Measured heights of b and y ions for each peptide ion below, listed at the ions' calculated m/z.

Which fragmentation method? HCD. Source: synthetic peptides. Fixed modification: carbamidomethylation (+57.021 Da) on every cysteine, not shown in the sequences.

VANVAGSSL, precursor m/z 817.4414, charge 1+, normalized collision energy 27
[171.113]=60 <b2>
[219.134]=50 <y2>
[285.156]=1000 <b3>
[306.166]=30 <y3>
[363.187]=30 <y4>
[384.224]=550 <b4>
[434.225]=260 <y5>
[455.261]=480 <b5>
[512.283]=180 <b6>
[533.293]=120 <y6>
[599.315]=210 <b7>
[647.336]=70 <y7>
[686.347]=120 <b8>
[718.373]=10 <y8>

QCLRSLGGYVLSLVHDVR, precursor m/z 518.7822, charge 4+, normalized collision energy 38
[175.119]=150 <y1>
[263.640]=280 <y4++>
[274.187]=1000 <y2>
[289.096]=20 <b2>
[313.174]=90 <y5++>
[369.716]=50 <y6++>
[389.214]=170 <y3>
[413.233]=110 <y7++>
[469.775]=80 <y8++>
[519.309]=50 <y9++>
[526.273]=490 <y4>
[625.342]=360 <y5>
[738.426]=140 <y6>
[825.458]=500 <y7>
[872.441]=70 <b8>
[938.542]=220 <y8>
[1035.504]=60 <b9>
[1037.610]=30 <y9>
[1134.572]=20 <b10>

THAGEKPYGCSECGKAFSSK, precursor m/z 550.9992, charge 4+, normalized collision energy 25
[239.114]=40 <b2>
[526.562]=20 <y14+++>
[550.756]=50 <y10++>
[551.243]=1000 <b10++>
[631.282]=20 <y17+++>
[654.961]=130 <y18+++>
[659.280]=10 <y12++>
[789.340]=10 <y14++>

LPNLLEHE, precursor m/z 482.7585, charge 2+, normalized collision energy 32
[148.060]=60 <y1>
[211.144]=90 <b2>
[285.119]=510 <y2>
[325.187]=210 <b3>
[414.162]=220 <y3>
[426.217]=1000 <y7++>
[438.271]=80 <b4>
[527.246]=240 <y4>
[640.330]=280 <y5>
[680.398]=50 <b6>
[754.373]=570 <y6>
[851.426]=340 <y7>

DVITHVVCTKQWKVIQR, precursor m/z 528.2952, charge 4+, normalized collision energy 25
[215.103]=162 <b2>
[328.187]=14 <b3>
[416.262]=27 <y3>
[515.330]=41 <y4>
[515.629]=14 <y12+++>
[561.315]=149 <y13+++>
[593.856]=14 <y9++>
[594.998]=297 <y14+++>
[632.693]=1000 <y15+++>
[665.362]=14 <b6>
[673.872]=41 <y10++>
[723.406]=41 <y11++>
[772.940]=41 <y12++>

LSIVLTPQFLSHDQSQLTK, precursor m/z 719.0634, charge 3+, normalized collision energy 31
[147.113]=40 <y1>
[201.123]=230 <b2>
[248.160]=100 <y2>
[314.207]=170 <b3>
[361.245]=50 <y3>
[413.276]=120 <b4>
[489.303]=10 <y4>
[576.335]=30 <y5>
[652.336]=50 <y11++>
[704.394]=50 <y6>
[716.365]=30 <y12++>
[764.891]=1000 <y13++>
[815.415]=460 <y14++>
[819.421]=60 <y7>
[871.957]=360 <y15++>
[921.491]=250 <y16++>
[956.480]=60 <y8>
[978.033]=50 <y17++>
[1021.549]=40 <y18++>
[1043.512]=130 <y9>
[1156.596]=60 <y10>
[1303.664]=60 <y11>
[1528.775]=80 <y13>

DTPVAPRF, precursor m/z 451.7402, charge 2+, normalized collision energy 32
[166.086]=30 <y1>
[217.082]=110 <b2>
[322.187]=10 <y2>
[343.703]=930 <y6++>
[419.240]=240 <y3>
[490.277]=1000 <y4>
[589.346]=600 <y5>
[686.398]=700 <y6>

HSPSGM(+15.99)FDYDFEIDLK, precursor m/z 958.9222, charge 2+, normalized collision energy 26
[147.113]=120 <y1>
[225.098]=1000 <b2>
[260.197]=460 <y2>
[375.224]=160 <y3>
[488.308]=90 <y4>
[715.272]=90 <b12++>
[764.419]=140 <y6>
[829.327]=90 <b14++>
[846.877]=530 <y14++>
[875.335]=90 <b8>
[879.446]=110 <y7>
[890.393]=380 <y15++>
[1038.399]=60 <b9>
[1042.509]=140 <y8>
[1153.426]=150 <b10>
[1300.494]=30 <b11>
[1304.604]=60 <y10>
[1429.536]=90 <b12>
[1508.661]=30 <y12>
[1542.621]=40 <b13>
[1657.647]=70 <b14>
[1692.746]=170 <y14>
[1770.732]=20 <b15>

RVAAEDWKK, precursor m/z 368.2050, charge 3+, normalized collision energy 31
[147.113]=320 <y1>
[231.147]=190 <y3++>
[256.177]=340 <b2>
[275.208]=270 <y2>
[288.661]=90 <y4++>
[327.214]=970 <b3>
[398.251]=1000 <b4>
[461.287]=230 <y3>
[527.294]=240 <b5>
[576.314]=280 <y4>
[642.321]=430 <b6>
[705.357]=150 <y5>
[776.394]=30 <y6>
[828.400]=40 <b7>

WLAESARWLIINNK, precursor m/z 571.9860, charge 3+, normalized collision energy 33
[147.113]=100 <y1>
[261.156]=200 <y2>
[300.171]=150 <b2>
[371.208]=30 <b3>
[375.199]=250 <y3>
[407.714]=20 <b7++>
[488.283]=190 <y4>
[564.338]=40 <y9++>
[601.367]=110 <y5>
[607.854]=180 <y10++>
[672.375]=240 <y11++>
[707.894]=1000 <y12++>
[714.451]=20 <y6>
[727.401]=30 <b12++>
[764.436]=420 <y13++>
[814.421]=120 <b7>
[900.530]=40 <y7>
[1214.700]=20 <y10>